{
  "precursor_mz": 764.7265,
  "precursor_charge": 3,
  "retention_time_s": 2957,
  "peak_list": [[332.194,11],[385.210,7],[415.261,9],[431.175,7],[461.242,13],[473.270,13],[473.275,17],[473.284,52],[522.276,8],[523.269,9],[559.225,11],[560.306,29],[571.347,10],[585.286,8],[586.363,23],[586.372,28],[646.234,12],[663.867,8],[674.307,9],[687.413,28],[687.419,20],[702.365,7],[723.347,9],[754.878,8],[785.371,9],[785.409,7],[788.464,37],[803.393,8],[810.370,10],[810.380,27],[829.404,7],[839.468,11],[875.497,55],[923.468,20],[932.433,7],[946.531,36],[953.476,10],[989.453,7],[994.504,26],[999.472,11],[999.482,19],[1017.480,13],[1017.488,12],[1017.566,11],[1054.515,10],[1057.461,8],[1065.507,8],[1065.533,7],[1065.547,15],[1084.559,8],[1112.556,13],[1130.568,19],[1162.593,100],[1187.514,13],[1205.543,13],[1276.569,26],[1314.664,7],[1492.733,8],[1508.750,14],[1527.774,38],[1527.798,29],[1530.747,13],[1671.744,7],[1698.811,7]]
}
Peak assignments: 1162.593 is y11, 810.380 is y7, 994.504 is y9, 923.468 is y8, 999.482 is b19-NH3++, 1130.568 is b10, 1112.556 is b10-H2O, 1017.488 is b9, 999.472 is b9-H2O, 723.347 is y6, 522.276 is y4, 785.409 is b15++, 1065.533 is y10
Potential peptides:
- NTDTQKELSIPAALSSNPFMK	probable, 90%
PTMs: none
Elemental formula: C99H162N26O34S
Calculated monoisotopic mass: 2291.1467 Da
Precursor error: +4.8 ppm
Intensity explained: 26%
Bonds covered: 8 of 20
Protein: Dipeptidyl carboxypeptidase (D1632_05040, A0A3M7LCQ5)
Position in protein: 24-44
Species: Chryseobacterium nematophagum
Neutral mass: 2291.158 Da

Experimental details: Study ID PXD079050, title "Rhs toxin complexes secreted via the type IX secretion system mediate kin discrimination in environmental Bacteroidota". Source organism: Chryseobacterium nematophagum. The protease used was trypsin. Measurements were performed with timsTOF HT as the instrument.